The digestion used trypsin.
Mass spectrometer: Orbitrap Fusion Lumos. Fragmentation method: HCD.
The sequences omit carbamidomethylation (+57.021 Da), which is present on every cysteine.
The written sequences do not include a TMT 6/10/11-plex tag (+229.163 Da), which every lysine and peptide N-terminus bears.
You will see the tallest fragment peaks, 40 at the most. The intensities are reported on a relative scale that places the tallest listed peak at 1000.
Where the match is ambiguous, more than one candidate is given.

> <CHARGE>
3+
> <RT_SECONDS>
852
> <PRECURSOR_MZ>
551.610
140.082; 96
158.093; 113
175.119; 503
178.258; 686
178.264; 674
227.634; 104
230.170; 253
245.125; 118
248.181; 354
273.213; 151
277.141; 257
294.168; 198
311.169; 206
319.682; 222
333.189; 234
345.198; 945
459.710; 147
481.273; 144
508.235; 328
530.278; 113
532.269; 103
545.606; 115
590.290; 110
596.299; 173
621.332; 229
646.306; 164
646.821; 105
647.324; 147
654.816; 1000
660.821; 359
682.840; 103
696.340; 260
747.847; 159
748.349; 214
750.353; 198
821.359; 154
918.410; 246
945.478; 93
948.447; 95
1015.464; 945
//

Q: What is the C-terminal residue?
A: R, that is, arginine.

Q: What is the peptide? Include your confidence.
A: DHRPPCAQEASR [confident]

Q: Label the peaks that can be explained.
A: 158.09 -> y1-NH3, 175.12 -> y1, 230.17 -> cleaved tag, 245.13 -> y2-NH3, 294.17 -> int. HR, 311.17 -> b3-NH3²⁺, 319.68 -> b3²⁺, 333.19 -> y3, 345.20 -> b1, 459.71 -> y8²⁺, 508.24 -> y9²⁺, 532.27 -> b7²⁺, 545.61 -> parent-H2O³⁺, 590.29 -> y5, 596.30 -> b8²⁺, 621.33 -> b3-NH3, 646.31 -> y11-NH3²⁺, 654.82 -> y11²⁺, 660.82 -> b9²⁺, 696.34 -> b10²⁺, 821.36 -> y7, 918.41 -> y8, 1015.46 -> y9